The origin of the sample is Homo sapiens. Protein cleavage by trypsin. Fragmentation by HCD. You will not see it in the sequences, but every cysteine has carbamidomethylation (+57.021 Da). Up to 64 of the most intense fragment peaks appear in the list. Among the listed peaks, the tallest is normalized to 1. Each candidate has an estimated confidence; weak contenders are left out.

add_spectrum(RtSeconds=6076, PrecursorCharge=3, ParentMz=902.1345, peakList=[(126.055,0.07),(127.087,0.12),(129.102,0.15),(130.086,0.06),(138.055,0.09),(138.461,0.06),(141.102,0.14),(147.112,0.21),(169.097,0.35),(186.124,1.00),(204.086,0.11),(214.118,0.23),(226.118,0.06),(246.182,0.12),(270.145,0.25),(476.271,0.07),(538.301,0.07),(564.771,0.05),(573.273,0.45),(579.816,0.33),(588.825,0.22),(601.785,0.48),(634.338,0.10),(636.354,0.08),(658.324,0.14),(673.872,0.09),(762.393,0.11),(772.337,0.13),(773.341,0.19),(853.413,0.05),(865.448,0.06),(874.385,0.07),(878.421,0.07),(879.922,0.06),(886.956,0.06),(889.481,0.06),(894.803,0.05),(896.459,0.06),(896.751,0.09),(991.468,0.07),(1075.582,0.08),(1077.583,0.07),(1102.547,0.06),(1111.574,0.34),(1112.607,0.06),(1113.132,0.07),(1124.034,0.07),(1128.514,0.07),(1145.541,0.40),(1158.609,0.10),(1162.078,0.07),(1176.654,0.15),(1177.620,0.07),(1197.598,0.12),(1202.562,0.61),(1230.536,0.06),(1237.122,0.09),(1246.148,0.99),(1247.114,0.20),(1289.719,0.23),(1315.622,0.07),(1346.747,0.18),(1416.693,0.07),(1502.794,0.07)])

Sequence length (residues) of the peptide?
Number of residues: 27.

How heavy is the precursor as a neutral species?
By the relation M = (m/z − 1.00728) × 3, M is 2703.382 Da.

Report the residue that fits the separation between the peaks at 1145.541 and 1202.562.
The match is glycine (G): gap 57.021, residue mass 57.021.

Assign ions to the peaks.
y1-18: 129.102
y1-17: 130.086
PA-28 internal: 141.102
y1: 147.112
PA internal: 169.097
a2: 186.124
b2: 214.118
y2: 246.182
PAT internal: 270.145
y4: 476.271
y11^2: 573.273
y12^2: 601.785
y6: 634.338
y13^2: 658.324
y7: 762.393
precursor-17^3: 896.459
y9: 991.468
y22^2: 1111.574
y11-17: 1128.514
y11: 1145.541
y12: 1202.562
y25-18^2: 1237.122
y25^2: 1246.148
y14: 1416.693

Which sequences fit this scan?
NVPATPPRTGSPLTIGPGNDQSATEVK (99%)